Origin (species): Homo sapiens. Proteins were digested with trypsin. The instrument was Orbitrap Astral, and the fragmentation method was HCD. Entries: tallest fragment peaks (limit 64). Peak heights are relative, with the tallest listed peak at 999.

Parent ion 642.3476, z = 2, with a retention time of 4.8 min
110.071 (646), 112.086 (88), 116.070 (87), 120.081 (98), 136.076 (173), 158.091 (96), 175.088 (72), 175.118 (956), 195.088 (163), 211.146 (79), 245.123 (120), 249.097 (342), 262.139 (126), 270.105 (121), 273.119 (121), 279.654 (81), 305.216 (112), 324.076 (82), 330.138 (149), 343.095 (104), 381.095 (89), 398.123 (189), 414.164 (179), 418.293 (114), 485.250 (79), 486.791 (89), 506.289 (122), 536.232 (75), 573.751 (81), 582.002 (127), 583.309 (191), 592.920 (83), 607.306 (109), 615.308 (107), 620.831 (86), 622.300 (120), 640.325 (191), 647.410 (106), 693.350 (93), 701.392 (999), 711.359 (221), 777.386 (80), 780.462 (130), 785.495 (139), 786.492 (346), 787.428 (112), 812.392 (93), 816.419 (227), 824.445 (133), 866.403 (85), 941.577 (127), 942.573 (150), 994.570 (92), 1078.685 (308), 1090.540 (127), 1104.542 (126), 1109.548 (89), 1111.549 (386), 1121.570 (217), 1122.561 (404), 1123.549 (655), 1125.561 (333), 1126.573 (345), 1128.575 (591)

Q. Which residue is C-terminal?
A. Arginine (R)

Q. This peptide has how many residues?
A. Length: 9 residues.

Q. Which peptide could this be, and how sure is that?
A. (+304.21)-YDGALLGDR [0.99]

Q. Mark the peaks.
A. 112.086 -> imm(R-NH3); 136.076 -> imm(Y); 158.091 -> y1-NH3; 175.118 -> y1; 273.119 -> y2-NH3; 305.216 -> intact tag; 330.138 -> y3-NH3; 583.309 -> b2; 640.325 -> b3; 693.350 -> b4-H2O; 701.392 -> y7; 711.359 -> b4; 816.419 -> y8; 824.445 -> b5

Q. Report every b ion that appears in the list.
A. b2, b3, b4 and b5.

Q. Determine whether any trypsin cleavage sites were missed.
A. None present.

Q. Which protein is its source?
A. Eukaryotic translation initiation factor 4H (EIF4H, Q15056), residues 101 to 109.